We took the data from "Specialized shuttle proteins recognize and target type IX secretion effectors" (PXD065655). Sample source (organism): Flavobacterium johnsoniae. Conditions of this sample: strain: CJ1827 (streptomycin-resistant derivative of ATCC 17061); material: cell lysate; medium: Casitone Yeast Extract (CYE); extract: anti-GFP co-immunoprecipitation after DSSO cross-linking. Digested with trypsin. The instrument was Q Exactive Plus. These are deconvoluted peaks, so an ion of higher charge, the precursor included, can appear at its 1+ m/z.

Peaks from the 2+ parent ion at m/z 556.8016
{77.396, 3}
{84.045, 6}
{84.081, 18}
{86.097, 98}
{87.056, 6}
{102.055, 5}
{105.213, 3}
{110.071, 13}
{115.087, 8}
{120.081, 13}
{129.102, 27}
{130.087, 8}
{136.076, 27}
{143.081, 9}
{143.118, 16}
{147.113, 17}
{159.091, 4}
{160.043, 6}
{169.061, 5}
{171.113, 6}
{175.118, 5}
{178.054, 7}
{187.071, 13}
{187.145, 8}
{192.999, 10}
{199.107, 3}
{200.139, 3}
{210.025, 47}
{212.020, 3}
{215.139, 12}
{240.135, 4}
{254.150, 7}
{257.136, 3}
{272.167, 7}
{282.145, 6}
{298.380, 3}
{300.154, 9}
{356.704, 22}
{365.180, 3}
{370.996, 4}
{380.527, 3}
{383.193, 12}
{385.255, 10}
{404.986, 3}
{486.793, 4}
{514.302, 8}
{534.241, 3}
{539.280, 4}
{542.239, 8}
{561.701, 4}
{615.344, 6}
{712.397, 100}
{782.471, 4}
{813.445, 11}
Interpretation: EGLTPTEIPR [confident]
Theoretical neutral mass: 1111.5873 Da
Matched intensity: 55%
Cleavages seen: 7 of 9
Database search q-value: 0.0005
Neutral mass: 1111.589 Da
Order taken from the database: E1-G2, I8-P9
Fragment assignments:
ion	m/z
immonium E-18	84.045
immonium L/I	86.097
a1	102.055
internal-GL-28	143.118
b2-18	169.061
internal-GL	171.113
y1	175.118
b2	187.071
internal-LT-28	187.145
internal-TP	199.107
internal-LT	215.139
b3-18	282.145
b3	300.154
y6^2+	356.704
b4-18	383.193
y3	385.255
y4	514.302
y5	615.344
y6	712.397
y7	813.445